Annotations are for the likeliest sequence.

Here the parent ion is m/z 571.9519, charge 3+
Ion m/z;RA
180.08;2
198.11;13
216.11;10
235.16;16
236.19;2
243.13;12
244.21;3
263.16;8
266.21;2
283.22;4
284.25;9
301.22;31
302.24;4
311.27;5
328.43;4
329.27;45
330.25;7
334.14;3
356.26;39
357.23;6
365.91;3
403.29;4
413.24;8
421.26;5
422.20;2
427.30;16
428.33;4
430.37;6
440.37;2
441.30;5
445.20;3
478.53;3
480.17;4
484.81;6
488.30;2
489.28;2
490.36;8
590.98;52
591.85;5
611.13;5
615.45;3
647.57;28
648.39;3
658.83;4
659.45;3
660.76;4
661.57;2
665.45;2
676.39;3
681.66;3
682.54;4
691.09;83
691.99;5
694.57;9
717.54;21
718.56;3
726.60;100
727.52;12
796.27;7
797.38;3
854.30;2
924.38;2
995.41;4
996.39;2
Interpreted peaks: y13^2 = 726.60, y12^2 = 691.09, y10^2 = 590.98, y11^2 = 647.57, y13-18^2 = 717.54, a2 = 235.16, b2 = 263.16, b4 = 421.26, b3 = 334.14, y7 = 854.30
Best candidate: DFASLGLRPHDM[Oxidation]NPK
Probability: 98%
Modifications: oxidation on M12 | Theoretical neutral mass: 1712.8304 Da | Precursor mass error: +2.0 ppm | Intensity explained: 47% | Backbone bonds with an ion: 5 of 14 | Order not shown by the fragments: D1-F2, G6-R8, P9-K15

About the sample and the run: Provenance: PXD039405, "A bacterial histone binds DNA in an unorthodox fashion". Experimental condition: organism: Bdellovibrio bacteriovorus; material: cells; extract: sucrose gradient top fraction (soluble cytosolic proteins); method: LTQ Orbitrap Velos, CID, 120 min stepped gradient. The enzyme used for digestion was trypsin. Precursor fragmentation: CID. Fragment tolerance: 0.5 m/z.